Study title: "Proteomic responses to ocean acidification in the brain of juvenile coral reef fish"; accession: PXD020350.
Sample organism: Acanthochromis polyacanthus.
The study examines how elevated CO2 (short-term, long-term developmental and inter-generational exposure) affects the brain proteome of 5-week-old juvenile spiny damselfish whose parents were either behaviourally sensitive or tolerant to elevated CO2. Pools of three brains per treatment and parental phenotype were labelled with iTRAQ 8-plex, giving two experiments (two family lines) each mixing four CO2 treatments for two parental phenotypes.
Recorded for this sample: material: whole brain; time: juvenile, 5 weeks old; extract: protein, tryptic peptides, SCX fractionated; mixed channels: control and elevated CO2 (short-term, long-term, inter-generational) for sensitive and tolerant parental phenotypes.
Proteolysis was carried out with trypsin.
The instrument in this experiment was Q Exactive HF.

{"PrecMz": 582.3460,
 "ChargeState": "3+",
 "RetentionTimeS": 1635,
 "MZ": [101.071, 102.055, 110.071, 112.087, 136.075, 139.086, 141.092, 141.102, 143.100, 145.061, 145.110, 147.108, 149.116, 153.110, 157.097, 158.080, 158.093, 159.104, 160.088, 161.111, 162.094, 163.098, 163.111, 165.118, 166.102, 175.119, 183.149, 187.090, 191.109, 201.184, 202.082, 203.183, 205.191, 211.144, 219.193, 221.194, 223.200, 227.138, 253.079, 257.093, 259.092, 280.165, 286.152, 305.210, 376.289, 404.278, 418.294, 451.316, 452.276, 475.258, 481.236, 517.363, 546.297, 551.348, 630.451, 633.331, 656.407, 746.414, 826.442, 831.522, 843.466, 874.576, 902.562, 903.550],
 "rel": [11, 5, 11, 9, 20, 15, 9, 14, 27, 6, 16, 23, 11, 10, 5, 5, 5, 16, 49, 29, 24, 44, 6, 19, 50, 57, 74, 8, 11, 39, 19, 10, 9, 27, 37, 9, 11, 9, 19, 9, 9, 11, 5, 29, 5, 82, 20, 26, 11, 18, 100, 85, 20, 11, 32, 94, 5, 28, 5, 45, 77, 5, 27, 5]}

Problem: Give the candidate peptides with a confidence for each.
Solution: [iTRAQ8plex]-VLLSGGAPLSAATQR
Est. probability: 99%

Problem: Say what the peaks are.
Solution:
* 633.331 = y(6)
* 517.363 = b(2)
* 404.278 = b(1)
* 843.466 = y(8)
* 175.119 = y(1)
* 831.522 = b(6)
* 630.451 = b(3)
* 305.210 = whole tag
* 746.414 = y(7)
* 902.562 = b(7)
* 546.297 = y(5)
* 202.082 = internal SGG
* 475.258 = y(4)
* 101.071 = imm(Q)
* 112.087 = imm(R-NH3)
* 286.152 = y(2)-NH3
* 826.442 = y(8)-NH3
* 158.093 = y(1)-NH3
* 376.289 = a(1)

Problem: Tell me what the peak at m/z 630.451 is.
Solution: Peak m/z 630.451 -> b(3): the first 3 residues (VLL), charge 1+.

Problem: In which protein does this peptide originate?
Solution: long-chain-fatty-acid--CoA ligase (A0A3Q1GFI9), residues 446 to 460; the same sequence is also encoded elsewhere (other genes: 2).